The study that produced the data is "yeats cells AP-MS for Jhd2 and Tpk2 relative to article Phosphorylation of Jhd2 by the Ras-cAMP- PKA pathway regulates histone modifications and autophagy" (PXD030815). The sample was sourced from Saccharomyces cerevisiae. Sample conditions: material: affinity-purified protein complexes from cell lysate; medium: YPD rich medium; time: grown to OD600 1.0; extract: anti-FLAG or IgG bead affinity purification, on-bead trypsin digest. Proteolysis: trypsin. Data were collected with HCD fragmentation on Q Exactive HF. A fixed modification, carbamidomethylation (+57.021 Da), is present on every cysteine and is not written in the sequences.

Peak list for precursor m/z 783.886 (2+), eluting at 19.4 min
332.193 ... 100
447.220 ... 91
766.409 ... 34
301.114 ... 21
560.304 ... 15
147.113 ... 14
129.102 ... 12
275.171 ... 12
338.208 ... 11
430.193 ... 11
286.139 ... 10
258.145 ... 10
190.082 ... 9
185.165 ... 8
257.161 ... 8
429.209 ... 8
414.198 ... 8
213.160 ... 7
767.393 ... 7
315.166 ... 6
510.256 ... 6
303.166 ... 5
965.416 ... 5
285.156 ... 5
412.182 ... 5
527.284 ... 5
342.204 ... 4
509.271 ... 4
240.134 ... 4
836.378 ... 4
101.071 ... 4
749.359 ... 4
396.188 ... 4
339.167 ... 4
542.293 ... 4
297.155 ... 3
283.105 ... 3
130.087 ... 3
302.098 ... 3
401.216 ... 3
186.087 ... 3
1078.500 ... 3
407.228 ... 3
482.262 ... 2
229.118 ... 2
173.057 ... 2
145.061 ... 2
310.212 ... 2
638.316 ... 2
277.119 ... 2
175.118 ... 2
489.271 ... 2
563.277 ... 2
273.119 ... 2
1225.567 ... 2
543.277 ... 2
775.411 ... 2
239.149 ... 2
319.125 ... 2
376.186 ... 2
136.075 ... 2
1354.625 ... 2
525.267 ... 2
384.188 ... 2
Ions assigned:
* 147.113 = y_1
* 563.277 = y_5
* 836.378 = y_8
* 965.416 = y_9
* 1078.500 = y_10
* 1225.567 = y_11
* 1354.625 = y_12
* 213.160 = b_2
* 342.204 = b_3
* 489.271 = b_4
* 129.102 = y_1-18
* 130.087 = y_1-17
* 185.165 = a_2
Interpretation: IVEFIESGESNNTK (90%)
Mods: none
Molecular formula: C67H107N17O26
Calculated monoisotopic mass: 1565.7573 Da
Intensity explained: 13%
Bonds covered: 7 of 13
From protein: Flap endonuclease 1 (RAD27, P26793)
Residues: 257-270
Protein's organism: Saccharomyces cerevisiae
Neutral mass: 1565.757 Da
Order not shown by the fragments: I1-V2, S7-E9, S10-T13